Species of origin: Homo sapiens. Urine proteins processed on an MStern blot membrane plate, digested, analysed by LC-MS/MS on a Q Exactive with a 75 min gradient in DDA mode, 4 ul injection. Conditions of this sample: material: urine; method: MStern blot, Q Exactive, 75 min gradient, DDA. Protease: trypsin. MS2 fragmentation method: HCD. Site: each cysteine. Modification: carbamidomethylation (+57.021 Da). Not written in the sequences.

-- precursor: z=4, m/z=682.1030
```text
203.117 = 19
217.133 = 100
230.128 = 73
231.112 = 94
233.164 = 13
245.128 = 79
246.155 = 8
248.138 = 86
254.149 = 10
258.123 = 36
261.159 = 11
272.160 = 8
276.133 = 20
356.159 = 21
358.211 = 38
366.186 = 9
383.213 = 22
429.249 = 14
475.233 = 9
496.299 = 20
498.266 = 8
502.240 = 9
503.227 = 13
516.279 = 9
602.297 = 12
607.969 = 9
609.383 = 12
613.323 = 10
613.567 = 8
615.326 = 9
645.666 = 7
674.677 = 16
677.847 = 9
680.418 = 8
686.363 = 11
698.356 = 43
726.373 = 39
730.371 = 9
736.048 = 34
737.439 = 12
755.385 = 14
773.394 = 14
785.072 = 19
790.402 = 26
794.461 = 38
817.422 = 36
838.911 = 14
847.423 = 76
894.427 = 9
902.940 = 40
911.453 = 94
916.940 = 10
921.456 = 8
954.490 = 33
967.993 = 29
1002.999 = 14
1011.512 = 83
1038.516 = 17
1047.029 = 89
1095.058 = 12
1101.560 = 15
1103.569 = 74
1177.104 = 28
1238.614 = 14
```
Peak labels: 217.133: int FP-CO, 233.164: int FL-CO, 245.128: int FP, 246.155: y2, 248.138: a2, 254.149: int LAS-H2O, 258.123: b2-H2O, 261.159: int FL, 272.160: int LAS, 276.133: b2, 356.159: b3-NH3, 358.211: int PFL, 366.186: y3-NH3, 383.213: y3, 429.249: int PFLA, 496.299: y4, 502.240: b4-H2O, 503.227: b4-NH3, 516.279: int PFLAS, 607.969: y16+++, 609.383: y5, 613.323: y22++++, 615.326: b5-H2O, 645.666: y17+++, 674.677: y18+++, 677.847: precursor-NH3++++, 680.418: y6, 686.363: b6-H2O, 698.356: y19+++, 726.373: y13++, 736.048: y20+++, 737.439: y7, 773.394: b7-H2O, 785.072: y21+++, 790.402: y14++, 794.461: y8, 817.422: y22+++, 838.911: y15-NH3++, 847.423: y15++, 902.940: y16-NH3++, 911.453: y16++, 954.490: y9, 967.993: y17++, 1002.999: y18-NH3++, 1011.512: y18++, 1038.516: y19-NH3++, 1047.029: y19++, 1095.058: y20-NH3++, 1101.560: y10, 1103.569: y20++, 1177.104: y21++, 1238.614: y11
Peptide candidates:
1) QFPFLASIQNQGRHFCGGALIHAR (confidence 99%)
Modified residues: only the fixed ones; Elemental formula: C122H185N39O31S; Calculated mass: 2724.3819 Da; Precursor mass error: +0.3 ppm; Explained intensity: 85%; Cleavages seen: 20 of 23; From protein: Azurocidin (AZU1, P20160); Neutral mass: 2724.383 Da